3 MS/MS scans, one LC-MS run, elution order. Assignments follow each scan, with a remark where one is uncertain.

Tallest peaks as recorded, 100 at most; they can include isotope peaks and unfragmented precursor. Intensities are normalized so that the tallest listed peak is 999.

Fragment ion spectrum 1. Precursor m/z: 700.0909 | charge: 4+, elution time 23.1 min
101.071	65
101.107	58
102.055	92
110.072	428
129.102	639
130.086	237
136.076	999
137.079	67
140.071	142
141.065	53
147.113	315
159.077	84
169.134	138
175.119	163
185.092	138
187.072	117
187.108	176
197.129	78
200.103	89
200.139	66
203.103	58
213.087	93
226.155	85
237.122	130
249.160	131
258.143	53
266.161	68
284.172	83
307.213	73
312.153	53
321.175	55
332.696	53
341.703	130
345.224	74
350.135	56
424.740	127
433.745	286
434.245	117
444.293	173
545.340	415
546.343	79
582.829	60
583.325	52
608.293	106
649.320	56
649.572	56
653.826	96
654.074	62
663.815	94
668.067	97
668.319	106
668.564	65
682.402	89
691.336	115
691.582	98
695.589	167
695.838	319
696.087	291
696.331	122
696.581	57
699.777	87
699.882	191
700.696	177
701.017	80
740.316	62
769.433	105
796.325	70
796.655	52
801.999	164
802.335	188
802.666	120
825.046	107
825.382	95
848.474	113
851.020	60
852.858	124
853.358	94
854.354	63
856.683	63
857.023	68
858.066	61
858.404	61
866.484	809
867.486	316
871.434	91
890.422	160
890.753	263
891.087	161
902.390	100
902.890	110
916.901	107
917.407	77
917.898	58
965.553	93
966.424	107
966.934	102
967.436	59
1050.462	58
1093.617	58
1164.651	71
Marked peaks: immonium Q = 101.071; a1 = 101.107; immonium E = 102.055; immonium H = 110.072; immonium Y = 136.076; immonium Y iso1 = 137.079; internal PV-CO = 169.134; y1 = 175.119; internal PS = 185.092; internal PV = 197.129; internal AQ = 200.103; b2 = 226.155; b3-H2O = 307.213; internal PVD = 312.153; y6-H2O++ = 332.696; y6++ = 341.703; y3 = 345.224; y8-H2O++ = 424.740; y8++ = 433.745; y8++ iso1 = 434.245; y4 = 444.293; y5 = 545.340; y5 iso1 = 546.343; y11++ = 582.829; y11++ iso1 = 583.325; y14+++ = 608.293; y21++++ = 668.067; y21++++ iso1 = 668.319; y21++++ iso2 = 668.564; y6 = 682.402; prec-H2O++++ = 695.589; prec-NH3++++ = 695.838; prec-NH3++++ iso1 = 696.087; y7 = 769.433; y19+++ = 825.046; y19+++ iso1 = 825.382; y8-H2O = 848.474; y20+++ = 858.066; y20+++ iso1 = 858.404; y8 = 866.484; y8 iso1 = 867.486; y21+++ = 890.422; y21+++ iso1 = 890.753; y21+++ iso2 = 891.087; b13++ = 916.901; b13++ iso1 = 917.407; y9 = 965.553; b14++ = 966.424; b14++ iso1 = 966.934; b14++ iso2 = 967.436; y10 = 1093.617; y11 = 1164.651
Leading candidate: KPVDEYKDC[Glutathione]HLAQVPSHTVVAR [0.85]

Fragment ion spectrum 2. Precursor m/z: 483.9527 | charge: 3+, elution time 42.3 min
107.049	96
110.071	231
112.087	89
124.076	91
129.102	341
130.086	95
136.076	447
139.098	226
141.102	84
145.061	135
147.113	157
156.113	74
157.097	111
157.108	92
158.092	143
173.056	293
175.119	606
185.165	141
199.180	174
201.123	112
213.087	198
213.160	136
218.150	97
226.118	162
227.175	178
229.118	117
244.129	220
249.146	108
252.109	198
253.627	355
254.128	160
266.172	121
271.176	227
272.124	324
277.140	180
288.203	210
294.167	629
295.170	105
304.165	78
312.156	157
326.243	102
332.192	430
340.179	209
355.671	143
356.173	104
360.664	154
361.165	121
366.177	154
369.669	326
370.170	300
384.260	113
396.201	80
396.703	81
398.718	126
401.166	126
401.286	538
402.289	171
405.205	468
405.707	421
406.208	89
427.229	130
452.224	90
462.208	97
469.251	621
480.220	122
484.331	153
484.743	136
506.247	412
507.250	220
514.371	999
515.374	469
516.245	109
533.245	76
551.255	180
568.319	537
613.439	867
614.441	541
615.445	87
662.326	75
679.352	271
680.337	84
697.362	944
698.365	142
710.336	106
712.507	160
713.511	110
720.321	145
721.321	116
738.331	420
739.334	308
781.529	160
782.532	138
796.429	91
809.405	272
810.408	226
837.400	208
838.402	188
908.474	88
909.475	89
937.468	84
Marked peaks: immonium H = 110.071; immonium R-NH3 = 112.087; immonium Y = 136.076; y1-H2O = 157.108; y1-NH3 = 158.092; y1 = 175.119; internal VL-CO = 185.165; internal LL-CO = 199.180; internal PD = 213.087; internal VL = 213.160; internal LL = 227.175; b4++ = 253.627; b4++ iso1 = 254.128; a2 = 266.172; y2-NH3 = 271.176; b2-NH3 = 277.140; y2 = 288.203; b2 = 294.167; b2 iso1 = 295.170; internal VLL = 326.243; b6-H2O++ = 360.664; b6-H2O++ iso1 = 361.165; b6++ = 369.669; b6++ iso1 = 370.170; y3-NH3 = 384.260; y3 = 401.286; y3 iso1 = 402.289; b4 = 506.247; b4 iso1 = 507.250; y4 = 514.371; y4 iso1 = 515.374; y5 = 613.439; y5 iso1 = 614.441; y5 iso2 = 615.445; a6 = 710.336; y6 = 712.507; y6 iso1 = 713.511; b6-H2O = 720.321; b6-H2O iso1 = 721.321; b6 = 738.331; b6 iso1 = 739.334; y7 = 781.529; y7 iso1 = 782.532; a7 = 809.405; a7 iso1 = 810.408; b7 = 837.400; b7 iso1 = 838.402
Leading candidate: RHPDYS[Dehydrated]VVLLLR [0.90]

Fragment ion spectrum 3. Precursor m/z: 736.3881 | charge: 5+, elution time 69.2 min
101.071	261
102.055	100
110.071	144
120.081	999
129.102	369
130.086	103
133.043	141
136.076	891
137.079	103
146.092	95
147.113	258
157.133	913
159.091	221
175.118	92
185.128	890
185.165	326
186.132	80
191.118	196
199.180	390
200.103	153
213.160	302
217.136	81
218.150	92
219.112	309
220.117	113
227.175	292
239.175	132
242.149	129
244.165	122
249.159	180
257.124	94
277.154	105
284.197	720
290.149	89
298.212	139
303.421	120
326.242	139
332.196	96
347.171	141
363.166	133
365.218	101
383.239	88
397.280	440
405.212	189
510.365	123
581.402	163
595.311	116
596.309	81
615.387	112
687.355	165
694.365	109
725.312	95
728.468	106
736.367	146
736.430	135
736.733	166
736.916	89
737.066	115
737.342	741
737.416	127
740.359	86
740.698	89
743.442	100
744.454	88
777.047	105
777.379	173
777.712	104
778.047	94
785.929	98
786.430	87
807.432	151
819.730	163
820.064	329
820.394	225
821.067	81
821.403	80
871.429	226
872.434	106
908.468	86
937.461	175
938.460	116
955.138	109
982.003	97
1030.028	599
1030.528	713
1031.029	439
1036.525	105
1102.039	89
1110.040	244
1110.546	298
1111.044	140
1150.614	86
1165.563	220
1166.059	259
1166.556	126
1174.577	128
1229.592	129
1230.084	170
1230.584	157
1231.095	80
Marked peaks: immonium Q = 101.071; immonium E = 102.055; immonium H = 110.071; immonium F = 120.081; y1-H2O = 129.102; y1-NH3 = 130.086; immonium C(cam) = 133.043; immonium Y = 136.076; immonium Y iso1 = 137.079; y1 = 147.113; a2 = 157.133; b2 = 185.128; internal LV-CO = 185.165; b2 iso1 = 186.132; internal AF-CO = 191.118; internal LI-CO = 199.180; internal AQ = 200.103; internal LV = 213.160; y2 = 218.150; internal AF = 219.112; internal AF iso1 = 220.117; internal LI = 227.175; internal LQ = 242.149; internal YL-CO = 249.159; internal QQ = 257.124; internal YL = 277.154; b3 = 284.197; internal AFA = 290.149; internal LIA = 298.212; internal LVL = 326.242; internal IAF = 332.196; internal FAQ = 347.171; internal AQY = 363.166; y3 = 365.218; b4 = 397.280; internal QYL = 405.212; b5 = 510.365; b6 = 581.402; y5 = 595.311; y5 iso1 = 596.309; b7 = 728.468; y18+++ = 740.359; y18+++ iso1 = 740.698; y13++ = 785.929; y13++ iso1 = 786.430; y8 = 937.461; y8 iso1 = 938.460; y17++ = 1030.028; y17++ iso1 = 1030.528; y17++ iso2 = 1031.029; y9 = 1036.525; y18++ = 1110.040; y18++ iso1 = 1110.546; y18++ iso2 = 1111.044; y19-NH3++ = 1165.563; y19-NH3++ iso1 = 1166.059; y19-NH3++ iso2 = 1166.556; y20-NH3++ = 1229.592; y20-NH3++ iso1 = 1230.084; y20-NH3++ iso2 = 1230.584; y20-NH3++ iso3 = 1231.095
Leading candidate: ALVLIAFAQYLQQC[Carbamidomethyl]PFEDHVK[Carbamidomethyl]LVNEVTEFAK [0.65]; or ALVLIAFAQYLQQC[Carbamidomethyl]PFEDH[Carbamidomethyl]VKLVNEVTEFAK [0.05]
The peaks do not settle the modification site.

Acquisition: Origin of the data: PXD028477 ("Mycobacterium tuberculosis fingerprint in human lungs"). The study covers Homo sapiens and Mycobacterium tuberculosis H37Rv. Proof-of-concept study testing whether pulmonary tuberculosis can be diagnosed from exhaled breath condensate (EBC) by detecting Mycobacterium tuberculosis lipids, lipoarabinomannan and proteins. Label-free proteomics compared individual EBCs from smear-positive adult TB patients and culture- or smear-positive children with healthy adults, healthy children and adults with bacterial pneumonia, and followed some children during anti-TB treatment. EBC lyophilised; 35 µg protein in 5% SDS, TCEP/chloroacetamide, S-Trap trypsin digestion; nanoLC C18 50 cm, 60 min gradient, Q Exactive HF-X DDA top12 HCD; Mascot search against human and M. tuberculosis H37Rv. Sample conditions: material: exhaled breath condensate; extract: total protein, trypsin digest. Cleavage enzyme: trypsin. The mass spectrometer used for acquisition was Q Exactive HF-X.